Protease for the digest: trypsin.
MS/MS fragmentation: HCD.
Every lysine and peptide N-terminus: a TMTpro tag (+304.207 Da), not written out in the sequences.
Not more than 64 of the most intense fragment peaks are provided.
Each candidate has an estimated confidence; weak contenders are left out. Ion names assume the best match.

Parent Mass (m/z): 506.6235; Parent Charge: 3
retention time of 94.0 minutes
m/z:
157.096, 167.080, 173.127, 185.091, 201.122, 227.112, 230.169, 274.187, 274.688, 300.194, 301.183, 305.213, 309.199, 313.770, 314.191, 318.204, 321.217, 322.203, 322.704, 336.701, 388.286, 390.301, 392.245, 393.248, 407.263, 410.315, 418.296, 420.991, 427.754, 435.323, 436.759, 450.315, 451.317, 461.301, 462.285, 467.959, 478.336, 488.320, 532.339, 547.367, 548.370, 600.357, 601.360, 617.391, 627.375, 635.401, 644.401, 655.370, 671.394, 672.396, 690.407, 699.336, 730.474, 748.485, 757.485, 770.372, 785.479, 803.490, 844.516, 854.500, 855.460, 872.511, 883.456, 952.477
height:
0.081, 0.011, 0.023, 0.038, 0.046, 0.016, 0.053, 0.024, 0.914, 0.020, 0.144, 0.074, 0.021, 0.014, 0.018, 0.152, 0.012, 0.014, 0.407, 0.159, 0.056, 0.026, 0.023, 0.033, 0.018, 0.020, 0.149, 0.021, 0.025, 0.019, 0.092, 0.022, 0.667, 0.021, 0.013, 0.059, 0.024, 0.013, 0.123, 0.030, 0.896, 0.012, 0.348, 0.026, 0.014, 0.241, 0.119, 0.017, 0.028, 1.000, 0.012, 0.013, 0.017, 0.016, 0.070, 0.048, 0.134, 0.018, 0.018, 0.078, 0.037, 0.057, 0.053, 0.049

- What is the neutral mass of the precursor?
  With 1.00728 as the proton mass, (m/z − 1.00728) × 3 = 1516.849 Da.

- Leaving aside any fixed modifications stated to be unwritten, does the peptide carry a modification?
  Yes. Mods: phosphorylation on S3.

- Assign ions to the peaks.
  int SP-CO (157.096) | int SP-H2O (167.080) | int LS-CO (173.127) | int SP (185.091) | int LS (201.122) | y2++ (274.688) | intact tag (305.213) | y3-H2O++ (309.199) | y3++ (318.204) | a1+ (390.301) | b1+ (418.296) | y1+ (451.317) | b2+ (532.339) | y2+ (548.370) | b3-H3PO4+ (601.360) | y3-H2O+ (617.391) | y3+ (635.401) | b4-H3PO4+ (672.396) | b3+ (699.336) | y4-H2O+ (730.474) | y4+ (748.485) | b4+ (770.372) | b5-H3PO4+ (785.479) | a5+ (855.460) | b6-H3PO4+ (872.511) | b5+ (883.456) | b6-H2O+ (952.477)

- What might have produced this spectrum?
  LNS[+79.9663]ALSPK
Confidence in the match: firm

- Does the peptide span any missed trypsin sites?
  No missed sites.

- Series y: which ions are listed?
  y1, y2, y3 and y4.

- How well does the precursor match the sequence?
  By calculation the m/z is 506.6243, which means an error of -1.6 ppm.